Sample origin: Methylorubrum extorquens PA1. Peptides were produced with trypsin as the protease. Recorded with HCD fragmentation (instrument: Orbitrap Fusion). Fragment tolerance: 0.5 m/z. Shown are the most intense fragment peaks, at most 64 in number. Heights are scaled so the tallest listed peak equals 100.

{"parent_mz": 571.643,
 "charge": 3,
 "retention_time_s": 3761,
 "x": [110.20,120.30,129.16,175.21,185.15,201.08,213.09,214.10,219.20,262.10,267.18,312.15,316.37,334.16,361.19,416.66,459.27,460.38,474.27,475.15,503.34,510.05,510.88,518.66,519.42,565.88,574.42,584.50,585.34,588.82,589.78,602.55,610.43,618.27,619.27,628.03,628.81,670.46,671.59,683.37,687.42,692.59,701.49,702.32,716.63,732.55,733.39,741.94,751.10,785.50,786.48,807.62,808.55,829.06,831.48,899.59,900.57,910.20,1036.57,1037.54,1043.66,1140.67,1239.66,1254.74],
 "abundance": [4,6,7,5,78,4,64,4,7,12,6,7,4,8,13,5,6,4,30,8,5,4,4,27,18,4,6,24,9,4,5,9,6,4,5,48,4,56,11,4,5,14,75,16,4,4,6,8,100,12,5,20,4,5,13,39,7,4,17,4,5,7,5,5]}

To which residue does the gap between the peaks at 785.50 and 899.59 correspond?
The interval measures 114.09 and matches asparagine (N), residue mass 114.04.

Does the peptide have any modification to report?
No, none to report.

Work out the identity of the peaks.
175.21 y1 +R, 262.10 y2 +S, 361.19 y3 +V, 474.27 y4 +I, 670.46 y6 +PV, 785.50 y7 +D, 899.59 y8 +N, 1036.57 y9 +H, 518.66 y9²⁺, 584.50 y10²⁺ +M, 1254.74 y11 +S, 628.03 y11²⁺, 701.49 y12²⁺ +F, 751.10 y13²⁺ +V, 807.62 y14²⁺ +L, 213.09 b2 +VL, 312.15 b3 +V, 459.27 b4 +F, 1140.67 b10, 1239.66 b11 +V, 692.59 y12-H2O²⁺, 741.94 y13-H2O²⁺, 185.15 a2, 110.20 H immonium, 475.15 y4 iso1, 671.59 y6 iso1, 786.48 y7 iso1, 900.57 y8 iso1, 1037.54 y9 iso1

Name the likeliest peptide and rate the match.
1. VLVFSMHNDPVIVSR | 99%

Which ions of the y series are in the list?
y1, y2, y3, y4, y6, y7, y8, y9, y10, y11, y12, y13 and y14.